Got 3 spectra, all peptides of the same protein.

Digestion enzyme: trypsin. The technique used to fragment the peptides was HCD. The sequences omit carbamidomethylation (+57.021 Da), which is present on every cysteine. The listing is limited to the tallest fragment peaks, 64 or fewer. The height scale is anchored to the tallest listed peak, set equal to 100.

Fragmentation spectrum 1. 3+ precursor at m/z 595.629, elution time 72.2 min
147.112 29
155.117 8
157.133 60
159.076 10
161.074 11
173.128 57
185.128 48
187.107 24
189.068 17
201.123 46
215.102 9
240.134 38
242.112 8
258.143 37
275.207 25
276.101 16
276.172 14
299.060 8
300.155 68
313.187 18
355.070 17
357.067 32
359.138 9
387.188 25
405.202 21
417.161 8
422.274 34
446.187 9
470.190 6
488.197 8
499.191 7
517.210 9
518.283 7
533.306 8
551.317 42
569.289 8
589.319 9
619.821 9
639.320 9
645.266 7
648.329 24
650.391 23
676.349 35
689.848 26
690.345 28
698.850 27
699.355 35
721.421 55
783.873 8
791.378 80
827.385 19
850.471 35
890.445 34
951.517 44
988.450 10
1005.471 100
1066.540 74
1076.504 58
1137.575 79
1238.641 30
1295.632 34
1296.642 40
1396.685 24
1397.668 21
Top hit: LSGMTGTADTEAVEFKK (firm)
Identified fragments: 1137.575 -> y10, 1066.540 -> y9, 173.128 -> a2, 721.421 -> y6, 201.123 -> b2, 951.517 -> y8, 551.317 -> y4, 1296.642 -> y12 iso1, 240.134 -> b3-H2O, 258.143 -> b3, 699.355 -> y13 2+ iso1, 850.471 -> y7, 422.274 -> y3, 1295.632 -> y12, 1238.641 -> y11, 147.112 -> y1, 690.345 -> y13-NH3 2+, 698.850 -> y13 2+, 689.848 -> y13-H2O 2+, 275.207 -> y2, 648.329 -> y12 2+, 1396.685 -> y13, 650.391 -> y5, 827.385 -> y16-H2O 2+, 189.068 -> int. GM, 276.101 -> int. SGM, 276.172 -> int. FK, 161.074 -> int. GM-CO, 159.076 -> int. TG, 639.320 -> y12-H2O 2+, 619.821 -> y11 2+, 417.161 -> int. ADTE, 533.306 -> y4-H2O, 783.873 -> y15-H2O 2+, 569.289 -> y10 2+
Apparently also in the isolation window: LADVDSAIEEK (2+, m/z 595.30): 185.128 -> b2, 300.155 -> b3, 518.283 -> y4, 589.319 -> y5, 676.349 -> y6, 791.378 -> y7, 890.445 -> y8, 1005.471 -> y9, 1076.504 -> y10

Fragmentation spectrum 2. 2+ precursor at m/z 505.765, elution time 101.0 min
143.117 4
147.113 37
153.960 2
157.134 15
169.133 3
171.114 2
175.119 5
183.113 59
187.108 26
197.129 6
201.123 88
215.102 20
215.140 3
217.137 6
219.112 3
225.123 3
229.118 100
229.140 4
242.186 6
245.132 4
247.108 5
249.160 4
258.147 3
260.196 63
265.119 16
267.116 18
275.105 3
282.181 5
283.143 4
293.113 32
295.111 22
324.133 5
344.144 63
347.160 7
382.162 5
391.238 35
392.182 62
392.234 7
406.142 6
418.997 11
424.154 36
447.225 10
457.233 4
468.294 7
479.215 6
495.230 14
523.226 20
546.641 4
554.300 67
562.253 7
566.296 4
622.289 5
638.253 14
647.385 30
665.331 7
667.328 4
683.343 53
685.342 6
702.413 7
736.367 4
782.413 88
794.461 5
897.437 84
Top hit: LDVEYMIK (firm)
Identified fragments: 229.118 -> b2, 201.123 -> a2, 782.413 -> y6, 897.437 -> y7, 554.300 -> y4, 344.144 -> int. DVE, 260.196 -> y2, 392.182 -> int. VEY, 683.343 -> y5, 147.113 -> y1, 424.154 -> int. EYM, 391.238 -> y3, 293.113 -> int. EY, 187.108 -> int. DV-CO, 295.111 -> int. YM, 215.102 -> int. DV, 267.116 -> int. YM-CO, 265.119 -> int. EY-CO, 665.331 -> y5-H2O, 406.142 -> int. EYM-H2O, 217.137 -> int. MI-CO, 242.186 -> y2-H2O, 245.132 -> int. MI, 457.233 -> b4, 275.105 -> int. EY-H2O

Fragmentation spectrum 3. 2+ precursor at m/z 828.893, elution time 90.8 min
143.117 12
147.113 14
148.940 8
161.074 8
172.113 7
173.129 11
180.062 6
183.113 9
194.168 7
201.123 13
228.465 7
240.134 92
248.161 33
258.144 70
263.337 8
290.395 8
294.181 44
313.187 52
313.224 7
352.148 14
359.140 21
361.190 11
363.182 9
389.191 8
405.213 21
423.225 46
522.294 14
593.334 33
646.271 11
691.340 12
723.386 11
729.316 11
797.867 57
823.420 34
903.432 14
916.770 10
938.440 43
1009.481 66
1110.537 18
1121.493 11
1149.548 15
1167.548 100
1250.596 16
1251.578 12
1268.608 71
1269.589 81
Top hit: LSGMTGTADTEAVEFK (firm)
Identified fragments: 1167.548 -> y11, 240.134 -> b3-H2O, 1268.608 -> y12, 258.144 -> b3, 1009.481 -> y9, 423.225 -> y3, 294.181 -> y2, 938.440 -> y8, 823.420 -> y7, 593.334 -> y5, 405.213 -> y3-H2O, 1110.537 -> y10, 1250.596 -> y12-H2O, 1149.548 -> y11-H2O, 522.294 -> y4, 147.113 -> y1, 201.123 -> b2, 1251.578 -> y12-NH3, 361.190 -> a4, 173.129 -> a2, 183.113 -> b2-H2O, 389.191 -> b4

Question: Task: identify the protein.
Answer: Protein translocase subunit SecA (secA, Q6MR29, Bdellovibrio bacteriovorus).

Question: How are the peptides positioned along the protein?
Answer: LDVEYMIK (304-311), LSGMTGTADTEAVEFK (369-384), LSGMTGTADTEAVEFKK (369-385).

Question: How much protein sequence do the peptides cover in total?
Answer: Sequence coverage: 25/889 residues, 3%.